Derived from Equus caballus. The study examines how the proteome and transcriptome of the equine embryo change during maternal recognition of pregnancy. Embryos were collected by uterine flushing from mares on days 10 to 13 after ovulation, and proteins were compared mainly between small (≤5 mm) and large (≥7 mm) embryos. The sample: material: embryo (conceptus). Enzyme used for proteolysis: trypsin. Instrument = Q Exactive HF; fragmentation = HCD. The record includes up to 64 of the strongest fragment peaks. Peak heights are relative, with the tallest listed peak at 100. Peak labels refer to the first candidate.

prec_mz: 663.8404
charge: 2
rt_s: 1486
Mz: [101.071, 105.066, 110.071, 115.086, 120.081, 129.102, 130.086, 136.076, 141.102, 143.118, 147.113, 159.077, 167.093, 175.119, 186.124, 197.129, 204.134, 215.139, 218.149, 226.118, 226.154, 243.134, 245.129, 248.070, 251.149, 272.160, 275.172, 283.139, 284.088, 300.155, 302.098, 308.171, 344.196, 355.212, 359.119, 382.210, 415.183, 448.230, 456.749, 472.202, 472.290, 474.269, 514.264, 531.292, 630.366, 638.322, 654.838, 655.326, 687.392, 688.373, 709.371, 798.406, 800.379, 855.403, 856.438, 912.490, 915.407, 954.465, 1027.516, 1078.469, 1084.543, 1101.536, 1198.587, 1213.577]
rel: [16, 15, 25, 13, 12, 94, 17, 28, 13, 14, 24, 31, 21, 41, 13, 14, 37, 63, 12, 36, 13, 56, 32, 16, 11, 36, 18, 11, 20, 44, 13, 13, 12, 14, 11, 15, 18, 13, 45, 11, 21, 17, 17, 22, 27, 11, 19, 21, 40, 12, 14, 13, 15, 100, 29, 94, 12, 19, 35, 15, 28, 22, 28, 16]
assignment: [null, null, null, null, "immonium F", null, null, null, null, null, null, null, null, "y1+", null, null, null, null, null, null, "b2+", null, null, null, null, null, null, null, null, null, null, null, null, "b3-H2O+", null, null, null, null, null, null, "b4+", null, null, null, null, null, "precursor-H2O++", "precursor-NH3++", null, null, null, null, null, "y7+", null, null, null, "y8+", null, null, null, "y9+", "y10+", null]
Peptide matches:
1) KPFVPENNPER	high
Mods: none
Calculated monoisotopic mass: 1325.6728 Da
Mass error: -4.9 ppm
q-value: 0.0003
Source protein: SURF1-like protein (SURF1, A0A9L0TNZ5)
Position in protein: 234-244